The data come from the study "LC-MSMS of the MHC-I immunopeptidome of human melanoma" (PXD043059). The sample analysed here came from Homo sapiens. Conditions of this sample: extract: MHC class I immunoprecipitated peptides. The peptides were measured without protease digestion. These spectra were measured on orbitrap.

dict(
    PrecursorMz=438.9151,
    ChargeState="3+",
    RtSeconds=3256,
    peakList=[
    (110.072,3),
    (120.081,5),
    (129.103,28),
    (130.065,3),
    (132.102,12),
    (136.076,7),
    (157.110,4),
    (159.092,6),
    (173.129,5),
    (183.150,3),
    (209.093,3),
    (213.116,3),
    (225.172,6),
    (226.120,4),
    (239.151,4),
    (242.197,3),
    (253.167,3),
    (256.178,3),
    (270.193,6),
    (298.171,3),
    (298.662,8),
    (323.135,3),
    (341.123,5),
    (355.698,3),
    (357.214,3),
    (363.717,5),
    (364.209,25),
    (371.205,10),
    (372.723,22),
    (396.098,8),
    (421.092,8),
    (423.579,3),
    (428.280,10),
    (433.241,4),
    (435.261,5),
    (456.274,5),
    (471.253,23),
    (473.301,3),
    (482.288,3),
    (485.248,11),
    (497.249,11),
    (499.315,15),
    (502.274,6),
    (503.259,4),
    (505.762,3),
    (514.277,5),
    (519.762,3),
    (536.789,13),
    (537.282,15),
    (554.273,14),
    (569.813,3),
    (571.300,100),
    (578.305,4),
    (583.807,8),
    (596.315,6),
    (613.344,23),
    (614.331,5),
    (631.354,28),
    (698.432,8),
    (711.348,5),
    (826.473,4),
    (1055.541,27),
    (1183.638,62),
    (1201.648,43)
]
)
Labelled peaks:
571.300  b4+
1183.638  b9+
1055.541  b8+
364.209  y6-NH3++
471.253  b7++
372.723  y6++
554.273  b4-NH3+
132.102  y1+
485.248  int(VRDN)
428.280  a3+
371.205  int(DVR)
583.807  b9-NH3++
270.193  b2+
159.092  Imm-W
363.717  y6-H2O++
514.277  y8-H2O++
456.274  b3+
826.473  b6+
433.241  precursor-NH3+++
256.178  int(VR)
253.167  b2-NH3+
519.762  b8-NH3++
242.197  a2+
357.214  y3-NH3+
First choice: RLWDVRDNKI
Estimated confidence: 99%
Modified residues: none; Molecular formula: C58H95N19O16; Theoretical neutral mass: 1313.7204 Da; From protein: Leishmanolysin-like peptidase (LMLN, Q96KR4); Species: Homo sapiens; Residues the ladder does not order: R1-L2, V5-R6